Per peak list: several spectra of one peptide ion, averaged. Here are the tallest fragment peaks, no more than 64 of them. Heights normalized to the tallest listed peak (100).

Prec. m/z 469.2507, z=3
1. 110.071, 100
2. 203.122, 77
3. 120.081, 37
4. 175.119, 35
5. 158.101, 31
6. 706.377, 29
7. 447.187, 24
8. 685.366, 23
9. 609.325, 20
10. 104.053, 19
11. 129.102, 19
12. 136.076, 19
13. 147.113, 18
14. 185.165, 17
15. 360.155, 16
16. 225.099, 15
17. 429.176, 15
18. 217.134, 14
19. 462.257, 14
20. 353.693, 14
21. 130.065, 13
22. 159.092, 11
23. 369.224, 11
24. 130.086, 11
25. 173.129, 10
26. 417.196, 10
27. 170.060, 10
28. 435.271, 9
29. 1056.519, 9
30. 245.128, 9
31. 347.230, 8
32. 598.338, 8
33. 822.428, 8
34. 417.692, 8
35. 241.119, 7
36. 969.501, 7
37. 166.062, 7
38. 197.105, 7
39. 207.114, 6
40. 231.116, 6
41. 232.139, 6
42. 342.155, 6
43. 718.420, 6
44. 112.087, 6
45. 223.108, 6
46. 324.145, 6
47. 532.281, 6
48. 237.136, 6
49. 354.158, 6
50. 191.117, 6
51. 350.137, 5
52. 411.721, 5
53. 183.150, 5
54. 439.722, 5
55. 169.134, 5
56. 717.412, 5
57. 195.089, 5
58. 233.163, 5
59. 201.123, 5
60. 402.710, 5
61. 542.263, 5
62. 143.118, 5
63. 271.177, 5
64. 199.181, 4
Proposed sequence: LVHSFHSYFLR
Reliability: firm
Elemental formula: C68H96N18O15 | Theoretical neutral mass: 1404.7303 Da | Matched intensity: 34% | From protein: Acyl-CoA thioesterase 2 (tesB, P0AGG2) | Protein positions: 56-66 | Organism: Escherichia coli
Peaks accounted for: y1 (175.12) | y3 (435.27) | y4 (598.34) | y5 (685.37) | y6 (822.43) | y6^2 (411.72) | y7 (969.50) | y8 (1056.52) | y2-NH3 (271.18) | y6-H2O^2 (402.71) | a2 (185.17) | H immonium (110.07) | R-NH3 immonium (112.09) | F immonium (120.08) | Y immonium (136.08)

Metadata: Material from Escherichia coli was analysed. Fragmentation was done with HCD.